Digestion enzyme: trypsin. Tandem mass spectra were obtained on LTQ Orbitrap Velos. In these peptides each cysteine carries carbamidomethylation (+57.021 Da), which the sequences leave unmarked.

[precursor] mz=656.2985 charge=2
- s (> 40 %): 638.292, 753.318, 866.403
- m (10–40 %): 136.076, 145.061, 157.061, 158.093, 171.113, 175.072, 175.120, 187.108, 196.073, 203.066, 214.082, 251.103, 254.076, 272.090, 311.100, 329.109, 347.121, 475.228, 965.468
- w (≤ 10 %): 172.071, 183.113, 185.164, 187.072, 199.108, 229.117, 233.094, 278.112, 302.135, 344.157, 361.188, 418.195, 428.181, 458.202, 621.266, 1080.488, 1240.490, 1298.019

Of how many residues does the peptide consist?
Residues: 12.

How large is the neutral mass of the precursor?
By the relation M = (m/z − 1.00728) × 2, M is 1310.582 Da.

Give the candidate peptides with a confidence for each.
1. GSSDVIDYNGER | high, 99%

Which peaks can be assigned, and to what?
Y immonium at 136.076 | b2+ at 145.061 | internal SS-H2O at 157.061 | y1-NH3+ at 158.093 | internal NG at 172.071 | internal SS at 175.072 | y1+ at 175.120 | internal GE at 187.072 | internal SD at 203.066 | b3-H2O+ at 214.082 | internal ID at 229.117 | internal YN at 278.112 | internal SDV at 302.135 | b4-H2O+ at 329.109 | y3-NH3+ at 344.157 | b4+ at 347.121 | y3+ at 361.188 | b5-H2O+ at 428.181 | y4-NH3+ at 458.202 | y4+ at 475.228 | y5-NH3+ at 621.266 | y5+ at 638.292 | y6+ at 753.318 | y7+ at 866.403 | y8+ at 965.468

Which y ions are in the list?
y1, y3, y4, y5, y6, y7 and y8.

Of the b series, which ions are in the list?
b2 and b4.

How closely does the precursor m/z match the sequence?
Error +6.5 ppm vs. calculated m/z 656.2942.

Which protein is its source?
Protein disulfide-isomerase (MGAL_10B011470, A0A8B6EJ02), residues 445 to 456 (other genes whose proteins hold it: 1).